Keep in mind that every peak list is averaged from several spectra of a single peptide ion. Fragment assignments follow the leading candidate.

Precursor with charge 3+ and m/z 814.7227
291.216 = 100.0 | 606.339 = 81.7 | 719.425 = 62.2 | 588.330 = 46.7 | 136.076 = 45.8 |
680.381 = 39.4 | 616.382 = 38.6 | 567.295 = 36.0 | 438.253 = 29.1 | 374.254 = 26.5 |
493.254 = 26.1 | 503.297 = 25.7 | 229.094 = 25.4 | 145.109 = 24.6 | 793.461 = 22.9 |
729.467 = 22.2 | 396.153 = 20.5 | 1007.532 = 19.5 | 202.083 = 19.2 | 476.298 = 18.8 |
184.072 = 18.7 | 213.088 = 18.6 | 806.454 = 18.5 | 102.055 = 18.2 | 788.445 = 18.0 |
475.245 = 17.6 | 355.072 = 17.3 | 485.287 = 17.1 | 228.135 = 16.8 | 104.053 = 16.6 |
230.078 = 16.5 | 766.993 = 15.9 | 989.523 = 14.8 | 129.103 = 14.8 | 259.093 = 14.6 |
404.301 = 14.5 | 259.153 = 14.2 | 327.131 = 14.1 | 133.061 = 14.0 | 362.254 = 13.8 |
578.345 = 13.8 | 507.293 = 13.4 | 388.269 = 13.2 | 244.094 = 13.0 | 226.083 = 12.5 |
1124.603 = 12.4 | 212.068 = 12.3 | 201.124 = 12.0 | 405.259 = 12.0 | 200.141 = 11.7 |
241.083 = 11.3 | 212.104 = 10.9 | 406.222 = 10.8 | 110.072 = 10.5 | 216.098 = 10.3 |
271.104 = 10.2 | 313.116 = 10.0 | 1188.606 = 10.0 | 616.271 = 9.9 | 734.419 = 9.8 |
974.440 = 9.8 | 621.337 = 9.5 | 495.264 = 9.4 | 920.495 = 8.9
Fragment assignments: 291.216 -> y(1) +K[iTRAQ4plex] | 438.253 -> y(2) +M[Oxidation] | 567.295 -> y(3) +E | 680.381 -> y(4) +L | 793.461 -> y(5) +L | 259.153 -> b(1) +[iTRAQ4plex]-N | 406.222 -> b(2) +F | 493.254 -> b(3) +S | 606.339 -> b(4) +L | 719.425 -> b(5) +I | 806.454 -> b(6) +S | 920.495 -> b(7) +N | 374.254 -> y(2)-CH4SO | 503.297 -> y(3)-CH4SO | 616.382 -> y(4)-CH4SO | 729.467 -> y(5)-CH4SO | 475.245 -> b(3)-H2O | 588.330 -> b(4)-H2O | 788.445 -> b(6)-H2O | 989.523 -> b(8)-H3PO4 | 578.345 -> a(4) | 184.072 -> internal SN-H2O | 201.124 -> internal SL | 202.083 -> internal SN | 216.098 -> internal NE-CO | 226.083 -> internal NE-H2O | 244.094 -> internal NE | 102.055 -> immonium E | 104.053 -> immonium M | 145.109 -> tag ion
First choice: [iTRAQ4plex]-NFSLISNS[Phospho]MTSNELLEM[Oxidation]K[iTRAQ4plex] [weak]; [iTRAQ4plex]-NFSLISNSMTS[Phospho]NELLEM[Oxidation]K[iTRAQ4plex] [very weak]; [iTRAQ4plex]-NFSLISNSMT[Phospho]SNELLEM[Oxidation]K[iTRAQ4plex] [very weak]
Same sequence; the site is what is uncertain.
From protein: Multidrug resistance protein 1 (PF3D7_0523000, Q7K6A5)

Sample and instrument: The sample was prepared from Plasmodium falciparum. Fragmentation method: HCD.